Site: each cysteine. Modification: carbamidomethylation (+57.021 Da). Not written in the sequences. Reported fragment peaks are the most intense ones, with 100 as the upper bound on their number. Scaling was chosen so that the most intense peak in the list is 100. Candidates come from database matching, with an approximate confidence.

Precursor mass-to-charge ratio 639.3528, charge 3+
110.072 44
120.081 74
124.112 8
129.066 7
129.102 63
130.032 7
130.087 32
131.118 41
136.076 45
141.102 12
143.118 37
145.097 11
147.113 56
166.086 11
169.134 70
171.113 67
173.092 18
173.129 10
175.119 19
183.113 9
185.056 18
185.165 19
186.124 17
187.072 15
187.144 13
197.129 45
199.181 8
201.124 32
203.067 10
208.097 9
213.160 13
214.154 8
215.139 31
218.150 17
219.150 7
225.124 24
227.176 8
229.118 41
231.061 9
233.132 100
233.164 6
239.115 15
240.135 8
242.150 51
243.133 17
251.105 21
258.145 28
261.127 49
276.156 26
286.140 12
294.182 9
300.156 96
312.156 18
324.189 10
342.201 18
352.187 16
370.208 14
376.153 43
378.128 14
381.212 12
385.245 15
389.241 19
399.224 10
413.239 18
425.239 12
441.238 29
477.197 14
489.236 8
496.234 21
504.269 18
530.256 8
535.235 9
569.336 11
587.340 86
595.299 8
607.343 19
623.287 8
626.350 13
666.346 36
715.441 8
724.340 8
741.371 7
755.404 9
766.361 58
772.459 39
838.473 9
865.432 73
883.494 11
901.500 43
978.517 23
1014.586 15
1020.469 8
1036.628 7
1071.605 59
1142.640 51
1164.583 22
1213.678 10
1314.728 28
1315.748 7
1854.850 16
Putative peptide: M(+15.99)LDLLTAAGLEGKPTLEK
Confidence in the match: very high, 99%
Chemical formula: C84H146N20O28S
Monoisotopic mass: 1915.0336 Da
Matched intensity: 45%
Observed mass: 1915.037 Da
Order taken from the database: M1-L2, P14-T15
Fragment annotation:
y1 147.113
y2 276.156
y3 389.241
y5 587.340
y6 715.441
y7 772.459
y8 901.500
y9 1014.586
y10 1071.605
y11 1142.640
y12 1213.678
y12^2+ 607.343
y13 1314.728
b2 261.127
b3 376.153
b4 489.236
y1-H2O 129.102
y1-NH3 130.087
y2-H2O 258.145
y5-H2O 569.336
y8-H2O 883.494
b2-CH4SO 197.129
b3-CH4SO 312.156
b4-CH4SO 425.239
b9-CH4SO 838.473
b15-H2O^2+ 755.404
a2 233.132
internal AGL 242.150
internal GLE 300.156
internal LDL 342.201
internal PTLE 441.238

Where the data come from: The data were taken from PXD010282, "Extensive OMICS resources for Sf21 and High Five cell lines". The study's record names Spodoptera frugiperda and Trichoplusia ni. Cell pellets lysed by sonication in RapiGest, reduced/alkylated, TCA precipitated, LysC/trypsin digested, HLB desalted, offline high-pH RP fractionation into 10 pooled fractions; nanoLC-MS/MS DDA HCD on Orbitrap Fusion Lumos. Sample conditions: strain: Sf21; material: cells; extract: tryptic peptides, high pH reversed-phase prefractionated; method: MaxQuant Andromeda peak list, HCD FTMS. Enzyme: trypsin. Fragments with a clear isotope pattern were recalculated as singly charged ions.